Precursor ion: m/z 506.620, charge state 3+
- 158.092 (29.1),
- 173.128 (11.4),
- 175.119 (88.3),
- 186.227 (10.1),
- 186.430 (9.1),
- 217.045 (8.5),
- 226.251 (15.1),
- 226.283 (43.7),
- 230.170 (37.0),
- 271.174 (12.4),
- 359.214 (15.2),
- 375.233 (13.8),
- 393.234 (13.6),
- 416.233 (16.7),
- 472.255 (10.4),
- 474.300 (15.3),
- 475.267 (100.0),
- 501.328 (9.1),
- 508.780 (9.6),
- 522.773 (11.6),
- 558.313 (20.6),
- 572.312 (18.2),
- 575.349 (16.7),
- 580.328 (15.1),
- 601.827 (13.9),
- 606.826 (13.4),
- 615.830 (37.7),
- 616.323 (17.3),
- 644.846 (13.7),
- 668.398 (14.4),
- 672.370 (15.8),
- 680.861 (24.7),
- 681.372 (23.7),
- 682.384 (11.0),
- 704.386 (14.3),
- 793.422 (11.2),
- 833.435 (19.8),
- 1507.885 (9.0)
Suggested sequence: (+229.16)-EGIREETVSLR, high
Explained intensity: 54%
Bond coverage: 9 of 10
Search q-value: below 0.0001
Residues whose order the peaks leave open: I3-R4
Matched peaks: 158.092 (y1-NH3), 175.119 (y1), 230.170 (intact tag), 271.174 (y2-NH3), 359.214 (b1), 375.233 (y3), 416.233 (b2), 472.255 (b6 2+), 474.300 (y4), 501.328 (a3), 522.773 (b7 2+), 572.312 (b8 2+), 575.349 (y5), 580.328 (y10 2+), 606.826 (b9-H2O 2+), 615.830 (b9 2+), 668.398 (b4-NH3), 672.370 (b10 2+), 704.386 (y6), 833.435 (y7)

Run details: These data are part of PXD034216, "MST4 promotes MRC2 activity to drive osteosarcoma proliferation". Taxonomy: Homo sapiens. Recorded for this sample: strain: SaOS-2; material: osteosarcoma cells; tmt mix: MST4 overexpression and empty vector control, three replicates each. Protease for the digest: trypsin. Measured on Orbitrap Fusion (HCD).